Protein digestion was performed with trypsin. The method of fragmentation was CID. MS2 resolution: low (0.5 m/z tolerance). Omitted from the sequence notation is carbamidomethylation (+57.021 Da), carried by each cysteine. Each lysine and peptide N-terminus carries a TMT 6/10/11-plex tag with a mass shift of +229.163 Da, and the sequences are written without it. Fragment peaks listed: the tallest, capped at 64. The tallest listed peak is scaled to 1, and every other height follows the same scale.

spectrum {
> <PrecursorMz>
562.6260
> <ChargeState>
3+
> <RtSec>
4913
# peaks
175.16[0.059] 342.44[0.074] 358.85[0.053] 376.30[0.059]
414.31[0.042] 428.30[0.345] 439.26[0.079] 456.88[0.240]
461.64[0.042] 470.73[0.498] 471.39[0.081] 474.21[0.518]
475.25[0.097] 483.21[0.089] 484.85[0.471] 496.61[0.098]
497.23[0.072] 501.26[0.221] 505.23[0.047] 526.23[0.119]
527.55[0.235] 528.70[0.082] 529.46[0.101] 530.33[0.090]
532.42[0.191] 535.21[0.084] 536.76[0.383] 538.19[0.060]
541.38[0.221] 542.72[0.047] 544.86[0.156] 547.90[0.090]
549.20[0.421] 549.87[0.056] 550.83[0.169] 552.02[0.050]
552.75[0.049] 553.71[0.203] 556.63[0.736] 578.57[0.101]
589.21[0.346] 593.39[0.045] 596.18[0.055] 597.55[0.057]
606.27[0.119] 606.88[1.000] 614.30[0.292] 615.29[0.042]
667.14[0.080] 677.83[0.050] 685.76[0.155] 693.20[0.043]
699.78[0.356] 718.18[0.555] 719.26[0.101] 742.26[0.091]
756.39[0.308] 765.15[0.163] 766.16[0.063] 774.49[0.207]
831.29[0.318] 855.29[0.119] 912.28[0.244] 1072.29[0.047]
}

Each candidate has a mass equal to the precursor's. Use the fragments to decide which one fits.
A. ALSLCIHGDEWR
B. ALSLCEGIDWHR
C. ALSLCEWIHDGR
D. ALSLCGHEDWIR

Answer: D (ALSLCGHEDWIR). Matches (b and y ions) = 13 for A, 12 for B, 13 for C and 22 for D.

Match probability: 99%
Peaks accounted for:
- 175.16: y1
- 414.31: b2
- 428.30: y6(2+)
- 456.88: y7(2+)
- 474.21: y3
- 475.25: y3+i
- 483.21: b3-18
- 484.85: b7(2+)
- 501.26: b3
- 536.76: y8(2+)
- 549.20: b8(2+)
- 556.63: precursor-18(3+)
- 589.21: y4
- 593.39: y9(2+)
- 606.88: b9(2+)
- 614.30: b4
- 615.29: b4+i
- 693.20: y11(2+)
- 699.78: b10(2+)
- 718.18: y5
- 719.26: y5+i
- 756.39: b11(2+)
- 774.49: b5
- 831.29: b6
- 855.29: y6
- 912.28: y7
- 1072.29: y8